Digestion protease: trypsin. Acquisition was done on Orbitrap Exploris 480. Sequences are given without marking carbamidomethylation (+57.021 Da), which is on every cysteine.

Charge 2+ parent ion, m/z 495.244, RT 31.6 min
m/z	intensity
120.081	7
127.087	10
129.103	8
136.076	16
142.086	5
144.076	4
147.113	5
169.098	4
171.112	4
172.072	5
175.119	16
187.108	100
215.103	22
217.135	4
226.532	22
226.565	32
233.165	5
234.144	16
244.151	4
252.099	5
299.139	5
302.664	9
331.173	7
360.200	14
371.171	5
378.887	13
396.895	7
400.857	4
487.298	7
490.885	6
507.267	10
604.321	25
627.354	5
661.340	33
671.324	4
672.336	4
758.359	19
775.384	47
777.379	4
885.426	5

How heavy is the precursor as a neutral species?
988.473 Da; that is (m/z − 1.00728) times 2.

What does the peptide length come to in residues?
9 residues long.

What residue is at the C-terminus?
Arginine, written R.

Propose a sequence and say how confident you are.
DVNGPFGQR (prob. 99%)

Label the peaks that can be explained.
y1 (175.119) | y3 (360.200) | y4 (507.267) | y5 (604.321) | y5^2 (302.664) | y6 (661.340) | y6^2 (331.173) | y7 (775.384) | b2 (215.103) | y7-NH3 (758.359) | a2 (187.108) | internal NG-CO (144.076) | internal NG (172.072) | immonium F (120.081)

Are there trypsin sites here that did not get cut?
It has none.